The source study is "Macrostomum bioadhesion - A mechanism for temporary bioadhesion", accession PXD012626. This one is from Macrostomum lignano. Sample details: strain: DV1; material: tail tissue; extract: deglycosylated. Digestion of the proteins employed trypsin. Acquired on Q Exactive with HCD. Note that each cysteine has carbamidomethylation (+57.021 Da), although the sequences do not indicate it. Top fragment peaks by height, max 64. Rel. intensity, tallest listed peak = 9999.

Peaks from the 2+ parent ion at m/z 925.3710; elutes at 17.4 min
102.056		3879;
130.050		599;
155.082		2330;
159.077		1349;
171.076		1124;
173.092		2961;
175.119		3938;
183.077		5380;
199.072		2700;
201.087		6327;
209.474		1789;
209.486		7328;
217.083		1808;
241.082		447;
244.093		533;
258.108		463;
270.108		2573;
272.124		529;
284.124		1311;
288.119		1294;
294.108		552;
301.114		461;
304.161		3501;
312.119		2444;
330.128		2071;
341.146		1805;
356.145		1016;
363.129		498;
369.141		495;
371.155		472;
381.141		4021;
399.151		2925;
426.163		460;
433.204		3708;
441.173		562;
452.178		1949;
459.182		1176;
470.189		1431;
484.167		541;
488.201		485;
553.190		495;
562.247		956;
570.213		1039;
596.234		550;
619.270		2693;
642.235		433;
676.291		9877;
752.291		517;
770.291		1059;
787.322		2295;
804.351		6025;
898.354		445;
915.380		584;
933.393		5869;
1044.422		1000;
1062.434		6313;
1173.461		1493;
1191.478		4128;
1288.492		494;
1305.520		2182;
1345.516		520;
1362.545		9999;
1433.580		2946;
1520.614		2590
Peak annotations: 102.06 a1; 159.08 int SA; 173.09 a2; 175.12 y1; 183.08 b2-H2O; 199.07 int ES-H2O; 201.09 b2; 217.08 int ES; 244.09 int NE; 258.11 int EQ; 270.11 int AES-H2O; 288.12 int AES; 301.11 int GNE; 304.16 y2; 312.12 b3-H2O; 330.13 b3; 399.15 b4-H2O; 433.20 y3; 470.19 b5-H2O; 488.20 b5; 562.25 y4; 619.27 y5; 642.24 b7-NH3; 676.29 y6; 752.29 y14-NH3²⁺; 770.29 b8-H2O; 787.32 y7-NH3; 804.35 y7; 915.38 y8-H2O; 933.39 y8; 1044.42 y9-H2O; 1062.43 y9; 1173.46 y10-H2O; 1191.48 y10; 1288.49 b13; 1305.52 y11; 1345.52 y12-NH3; 1362.55 y12; 1433.58 y13; 1520.61 y14
Candidates:
* EAESAGNEEEQGGEEER [0.99]
Chemical formula: C70H108N22O37
Calculated mass: 1848.7246 Da
Error: +1.6 ppm
Explained intensity: 78%
Observed mass: 1848.727 Da